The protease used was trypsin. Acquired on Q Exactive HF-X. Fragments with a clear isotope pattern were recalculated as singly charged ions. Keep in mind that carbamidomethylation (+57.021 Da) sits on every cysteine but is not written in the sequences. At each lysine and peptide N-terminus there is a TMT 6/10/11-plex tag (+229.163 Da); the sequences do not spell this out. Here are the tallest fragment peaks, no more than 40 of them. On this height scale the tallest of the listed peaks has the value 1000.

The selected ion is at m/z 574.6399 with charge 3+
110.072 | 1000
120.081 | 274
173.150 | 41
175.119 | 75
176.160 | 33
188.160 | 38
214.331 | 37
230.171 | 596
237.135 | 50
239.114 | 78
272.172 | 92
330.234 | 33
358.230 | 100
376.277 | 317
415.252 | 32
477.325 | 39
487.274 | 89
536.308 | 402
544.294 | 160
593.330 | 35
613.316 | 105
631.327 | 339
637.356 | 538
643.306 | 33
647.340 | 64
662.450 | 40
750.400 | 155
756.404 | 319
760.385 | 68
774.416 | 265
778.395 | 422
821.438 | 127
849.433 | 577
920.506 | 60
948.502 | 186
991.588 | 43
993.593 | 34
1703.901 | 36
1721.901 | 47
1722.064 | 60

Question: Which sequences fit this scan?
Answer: QGESFAVHTCK (prob. 99%)

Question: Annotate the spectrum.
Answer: y1+ at 376.277; y2+ at 536.308; y3+ at 637.356; y4+ at 774.416; b1+ at 358.230; b2+ at 415.252; b3+ at 544.294; b4+ at 631.327; b5+ at 778.395; b6+ at 849.433; b7+ at 948.502; y4-H2O+ at 756.404; b4-H2O+ at 613.316; b5-H2O+ at 760.385; a1+ at 330.234; a5+ at 750.400; a6+ at 821.438; a7+ at 920.506; precursor+ at 1721.901; int. VH at 237.135; int. HT at 239.114; Imm-H at 110.072; Imm-F at 120.081; whole tag at 230.171

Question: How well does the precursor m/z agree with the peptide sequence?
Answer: Calc. m/z 574.6397, error +0.4 ppm.

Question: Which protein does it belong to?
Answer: WD repeat-containing protein 20 (WDR20, Q8TBZ3), residues 195 to 205.